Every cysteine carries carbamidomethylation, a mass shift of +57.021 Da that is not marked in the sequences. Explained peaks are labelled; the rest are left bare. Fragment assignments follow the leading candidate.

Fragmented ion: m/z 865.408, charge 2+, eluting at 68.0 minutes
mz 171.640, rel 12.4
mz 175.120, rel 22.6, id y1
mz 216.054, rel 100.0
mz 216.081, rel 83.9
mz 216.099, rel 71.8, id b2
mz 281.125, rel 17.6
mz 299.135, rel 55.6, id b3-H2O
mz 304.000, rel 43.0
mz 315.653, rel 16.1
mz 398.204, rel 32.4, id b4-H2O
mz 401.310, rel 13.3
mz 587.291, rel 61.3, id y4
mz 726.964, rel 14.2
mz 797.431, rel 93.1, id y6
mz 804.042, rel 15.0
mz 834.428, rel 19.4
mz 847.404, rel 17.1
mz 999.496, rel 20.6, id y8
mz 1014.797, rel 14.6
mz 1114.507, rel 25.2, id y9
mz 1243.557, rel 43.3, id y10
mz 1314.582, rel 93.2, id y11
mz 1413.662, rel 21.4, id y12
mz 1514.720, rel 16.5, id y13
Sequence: NTTVAEDSDPLPWER
Confidence: 99%
Next best: none
Molecular formula: C74H112N20O28
Calculated mass: 1728.7955 Da
Bond coverage: 9 of 14
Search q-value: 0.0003
Source protein: G-protein coupled receptor 151 (zmp:0000000801, A0A8M2B2M4)
Position in protein: 363-377
Organism: Danio rerio
Observed mass: 1728.801 Da
Order not fixed by the main ion series: N1-T2, S8-D9, P10-L11, P12-E14

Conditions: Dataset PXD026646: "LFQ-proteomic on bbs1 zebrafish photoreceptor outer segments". The sample under study is from Danio rerio. Conditions of this sample: material: photoreceptor outer segments (retina); genotype: bbs1 knockout; time: adult, 5 months; extract: sucrose gradient enriched outer segments. For digestion, trypsin was used. The fragmentation method was HCD, and the measurements were made on Q Exactive HF.